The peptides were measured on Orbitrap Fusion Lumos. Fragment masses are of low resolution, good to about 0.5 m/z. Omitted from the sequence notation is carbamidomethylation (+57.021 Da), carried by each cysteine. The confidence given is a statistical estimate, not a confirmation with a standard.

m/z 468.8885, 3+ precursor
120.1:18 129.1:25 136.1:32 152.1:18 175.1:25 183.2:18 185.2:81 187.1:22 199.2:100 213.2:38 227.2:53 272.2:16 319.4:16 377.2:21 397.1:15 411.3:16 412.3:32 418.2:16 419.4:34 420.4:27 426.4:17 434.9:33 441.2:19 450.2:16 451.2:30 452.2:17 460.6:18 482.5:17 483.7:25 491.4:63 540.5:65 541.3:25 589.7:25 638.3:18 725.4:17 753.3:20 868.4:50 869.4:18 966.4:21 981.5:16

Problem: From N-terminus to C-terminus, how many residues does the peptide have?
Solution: Peptide length = 11 residues.

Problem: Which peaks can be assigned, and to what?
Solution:
- y1+, 175.1
- y3+, 441.2
- y6++, 426.4
- y7+, 966.4
- y7++, 483.7
- y8++, 540.5
- y9++, 589.7
- b2+, 227.2
- y5-H3PO4+, 638.3
- y6-H3PO4+, 753.3
- y7-H3PO4++, 434.9
- y8-H3PO4+, 981.5
- y8-H3PO4++, 491.4
- a2+, 199.2

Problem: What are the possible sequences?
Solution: ILVLDDT(ph)NHER [0.99]

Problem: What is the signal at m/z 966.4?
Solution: Peak at m/z 966.4, assigned y7+: the last 7 residues (DDTNHER), charge 1+.

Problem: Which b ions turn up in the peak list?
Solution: b2.

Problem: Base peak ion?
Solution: The ion observed at m/z 199.2 is a2+. It represents the first 2 residues (IL), charge 1+, minus CO.

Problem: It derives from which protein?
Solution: 2',3'-cyclic-nucleotide 3'-phosphodiesterase (CNP, P09543), residues 118 to 128.